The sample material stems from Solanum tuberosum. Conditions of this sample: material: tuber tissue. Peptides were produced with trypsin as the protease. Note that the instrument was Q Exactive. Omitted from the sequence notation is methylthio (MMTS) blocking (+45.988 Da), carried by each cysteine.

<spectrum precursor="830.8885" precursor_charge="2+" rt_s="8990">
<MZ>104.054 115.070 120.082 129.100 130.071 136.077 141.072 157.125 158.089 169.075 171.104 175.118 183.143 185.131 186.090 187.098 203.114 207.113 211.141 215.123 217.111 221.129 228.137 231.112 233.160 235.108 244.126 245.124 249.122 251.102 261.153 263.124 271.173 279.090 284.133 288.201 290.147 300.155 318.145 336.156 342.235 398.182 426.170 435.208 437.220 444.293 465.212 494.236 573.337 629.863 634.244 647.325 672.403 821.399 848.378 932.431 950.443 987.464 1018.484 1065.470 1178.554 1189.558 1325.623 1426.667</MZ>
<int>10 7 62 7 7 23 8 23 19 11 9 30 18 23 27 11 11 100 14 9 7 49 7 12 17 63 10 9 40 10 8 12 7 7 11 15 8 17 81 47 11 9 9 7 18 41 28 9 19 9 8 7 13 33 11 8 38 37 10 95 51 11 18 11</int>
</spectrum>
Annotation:
mz,ion
120.082,F immonium
175.118,y1
207.113,a2
221.129,FT-CO internal
231.112,FT-H2O internal
235.108,b2
249.122,FT internal
271.173,y2-NH3
288.201,y2
318.145,b3-H2O
336.156,b3
444.293,y4
465.212,b4-H2O
573.337,y5
672.403,y6
821.399,y7
932.431,y8-H2O
950.443,y8
1065.470,y9
1178.554,y10
1325.623,y11
1426.667,y12
Candidate sequences:
1. SFTFIDECVEGVLR: very strong, 99%
Modifications: only the fixed ones
Precursor error: -0.7 ppm
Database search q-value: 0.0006
Precursor neutral mass: 1659.762 Da
Residues whose order the peaks leave open: S1-F2, G11-V12